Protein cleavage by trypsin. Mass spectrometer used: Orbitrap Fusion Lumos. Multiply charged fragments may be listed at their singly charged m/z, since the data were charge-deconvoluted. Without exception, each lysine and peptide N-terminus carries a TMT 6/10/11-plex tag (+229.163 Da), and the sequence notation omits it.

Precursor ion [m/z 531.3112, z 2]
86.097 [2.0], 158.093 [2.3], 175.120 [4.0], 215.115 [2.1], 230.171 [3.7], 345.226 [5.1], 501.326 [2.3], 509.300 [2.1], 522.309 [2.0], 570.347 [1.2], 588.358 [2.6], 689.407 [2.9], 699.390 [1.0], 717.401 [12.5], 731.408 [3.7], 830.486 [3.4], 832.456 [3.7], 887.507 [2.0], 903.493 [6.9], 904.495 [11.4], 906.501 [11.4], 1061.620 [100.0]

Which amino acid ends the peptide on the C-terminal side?
The residue is arginine (R).

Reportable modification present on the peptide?
Yes, the peptide has deamidation on Q5.

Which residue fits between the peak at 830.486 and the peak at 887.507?
The step is 57.021; glycine (G) has residue mass 57.021 and matches it.

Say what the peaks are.
175.120 = y1 +R, 345.226 = y3 +LG, 731.408 = y7, 501.326 = b3 +TGL, 588.358 = b4 +S, 717.401 = b5 +Q[+0.9840], 830.486 = b6 +L, 887.507 = b7 +G, 158.093 = y1-17, 215.115 = y2-17, 570.347 = b4-18, 699.390 = b5-18, 689.407 = a5, 522.309 = p-18^2, 1061.620 = p, 86.097 = imm. L/I, 230.171 = tag ion

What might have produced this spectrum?
TGLSQ[+0.9840]LGR
Estimated confidence: very high, 99%

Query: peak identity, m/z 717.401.
You are looking at b5 at m/z 717.401, which corresponds to the first 5 residues (TGLSQ), charge 1+.

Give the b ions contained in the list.
b3, b4, b5, b6 and b7.

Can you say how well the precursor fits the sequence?
Calculated m/z: 531.3113; error: -0.1 ppm.

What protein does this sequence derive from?
Phosphoenolpyruvate carboxykinase, cytosolic [GTP] (Pck1, Q9Z2V4), residues 108 to 115.